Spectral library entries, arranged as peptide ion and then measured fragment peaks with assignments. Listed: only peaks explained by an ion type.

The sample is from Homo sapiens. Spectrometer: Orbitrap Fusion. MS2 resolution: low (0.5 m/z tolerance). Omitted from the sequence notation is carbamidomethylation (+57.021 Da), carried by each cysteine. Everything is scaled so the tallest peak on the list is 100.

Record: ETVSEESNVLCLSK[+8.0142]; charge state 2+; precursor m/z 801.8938
137.13 (33) = y1-H2O+
213.12 (100) = b2-H2O+
231.11 (46) = b2+
242.12 (50) = y2+
312.15 (42) = b3-H2O+
355.22 (39) = y3+
399.17 (29) = b4-H2O+
515.28 (93) = y4+
628.36 (85) = y5+
629.30 (35) = y5+ isotope
727.41 (28) = y6+
928.43 (63) = y8+
929.43 (36) = y8+ isotope
1057.48 (65) = y9+
1058.47 (41) = y9+ isotope
1186.51 (36) = y10+
1187.50 (30) = y10+ isotope
1273.55 (89) = y11+
1274.49 (70) = y11+ isotope
Assignment confidence: 99%